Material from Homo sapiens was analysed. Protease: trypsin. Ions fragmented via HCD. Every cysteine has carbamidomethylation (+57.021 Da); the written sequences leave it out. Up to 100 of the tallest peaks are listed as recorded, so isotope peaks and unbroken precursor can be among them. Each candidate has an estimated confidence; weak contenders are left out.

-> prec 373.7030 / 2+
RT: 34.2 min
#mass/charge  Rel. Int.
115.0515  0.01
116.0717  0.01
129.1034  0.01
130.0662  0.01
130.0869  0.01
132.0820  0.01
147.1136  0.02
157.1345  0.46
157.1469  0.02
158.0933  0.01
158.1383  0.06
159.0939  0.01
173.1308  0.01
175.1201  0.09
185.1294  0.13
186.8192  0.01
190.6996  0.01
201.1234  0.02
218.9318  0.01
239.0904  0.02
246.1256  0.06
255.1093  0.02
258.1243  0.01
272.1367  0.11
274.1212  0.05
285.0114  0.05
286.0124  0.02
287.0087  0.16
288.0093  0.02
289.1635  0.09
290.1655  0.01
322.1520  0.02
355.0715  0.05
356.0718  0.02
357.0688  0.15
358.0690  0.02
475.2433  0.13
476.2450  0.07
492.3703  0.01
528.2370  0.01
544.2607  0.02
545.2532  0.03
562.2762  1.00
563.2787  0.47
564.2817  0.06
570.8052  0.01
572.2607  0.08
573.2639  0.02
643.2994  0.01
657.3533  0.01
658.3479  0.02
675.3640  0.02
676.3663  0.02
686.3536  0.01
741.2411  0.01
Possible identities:
  ALSWNR	99%
Molecular formula: C33H51N11O9
Explained intensity: 77%
Backbone bonds with an ion: 5 of 5
Protein: Protein transport protein Sec31B (SEC31B, Q9NQW1)
Protein positions: 173-178
Species: Homo sapiens
Ions assigned: 157.1345 is a(2)+ | 158.0933 is y(1)-NH3+ | 158.1383 is a(2)+ isotope | 159.0939 is Imm-W | 173.1308 is internal LS-CO | 175.1201 is y(1)+ | 185.1294 is b(2)+ | 201.1234 is internal LS | 246.1256 is internal SW-CO | 272.1367 is y(2)-NH3+ | 274.1212 is internal SW | 289.1635 is y(2)+ | 290.1655 is y(2)+ isotope | 475.2433 is y(3)+ | 476.2450 is y(3)+ isotope | 544.2607 is y(4)-H2O+ | 545.2532 is y(4)-NH3+ | 562.2762 is y(4)+ | 563.2787 is y(4)+ isotope | 564.2817 is y(4)+ 2nd isotope | 657.3533 is y(5)-H2O+ | 675.3640 is y(5)+ | 676.3663 is y(5)+ isotope